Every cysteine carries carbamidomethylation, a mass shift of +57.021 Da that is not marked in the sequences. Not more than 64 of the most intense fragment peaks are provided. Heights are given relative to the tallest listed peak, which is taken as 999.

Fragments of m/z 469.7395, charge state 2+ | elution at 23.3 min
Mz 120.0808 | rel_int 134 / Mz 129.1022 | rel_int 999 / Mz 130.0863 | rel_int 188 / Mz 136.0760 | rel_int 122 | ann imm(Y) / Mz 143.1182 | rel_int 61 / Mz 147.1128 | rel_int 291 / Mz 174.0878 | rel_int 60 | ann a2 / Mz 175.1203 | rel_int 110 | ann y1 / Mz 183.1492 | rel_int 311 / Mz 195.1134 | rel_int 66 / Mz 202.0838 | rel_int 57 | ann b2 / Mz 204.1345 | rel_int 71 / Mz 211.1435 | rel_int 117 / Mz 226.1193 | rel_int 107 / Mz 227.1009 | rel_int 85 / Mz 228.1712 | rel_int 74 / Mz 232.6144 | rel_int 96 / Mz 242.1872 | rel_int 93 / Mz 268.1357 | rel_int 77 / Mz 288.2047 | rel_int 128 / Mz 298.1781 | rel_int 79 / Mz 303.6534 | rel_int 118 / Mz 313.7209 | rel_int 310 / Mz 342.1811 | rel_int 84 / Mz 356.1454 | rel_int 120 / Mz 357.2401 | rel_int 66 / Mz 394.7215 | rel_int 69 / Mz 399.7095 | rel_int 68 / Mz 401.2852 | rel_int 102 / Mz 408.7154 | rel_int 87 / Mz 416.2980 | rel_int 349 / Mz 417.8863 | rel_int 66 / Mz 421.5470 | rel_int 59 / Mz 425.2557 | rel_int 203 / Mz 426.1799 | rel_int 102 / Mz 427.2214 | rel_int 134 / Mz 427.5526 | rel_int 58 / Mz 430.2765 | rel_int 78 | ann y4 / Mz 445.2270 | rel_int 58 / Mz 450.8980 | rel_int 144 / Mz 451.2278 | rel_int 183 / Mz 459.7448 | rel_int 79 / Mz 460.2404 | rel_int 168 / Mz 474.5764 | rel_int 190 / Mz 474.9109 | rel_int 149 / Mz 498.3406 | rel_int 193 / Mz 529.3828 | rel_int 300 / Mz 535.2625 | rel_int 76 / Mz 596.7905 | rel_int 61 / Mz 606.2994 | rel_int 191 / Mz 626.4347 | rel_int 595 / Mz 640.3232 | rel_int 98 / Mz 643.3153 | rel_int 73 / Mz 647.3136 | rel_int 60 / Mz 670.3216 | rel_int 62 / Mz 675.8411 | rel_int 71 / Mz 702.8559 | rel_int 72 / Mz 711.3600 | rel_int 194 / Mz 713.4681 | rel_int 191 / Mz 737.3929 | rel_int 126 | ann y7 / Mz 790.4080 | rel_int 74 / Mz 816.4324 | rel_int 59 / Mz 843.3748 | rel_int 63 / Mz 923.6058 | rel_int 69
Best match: NSGSYALAR
Posterior probability: 0.60
Could also be: PLSGNHEGK (0.05)
The fragments do not clearly separate these candidates.
Observed mass: 937.464 Da

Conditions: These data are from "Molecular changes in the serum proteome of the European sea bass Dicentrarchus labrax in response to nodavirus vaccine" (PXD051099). The sample was obtained from Dicentrarchus labrax. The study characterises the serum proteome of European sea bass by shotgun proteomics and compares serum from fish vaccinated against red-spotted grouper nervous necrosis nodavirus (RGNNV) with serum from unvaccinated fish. Experimental condition: material: blood serum. Proteins were digested with trypsin. Mass spectrometer used: Orbitrap Exploris 480.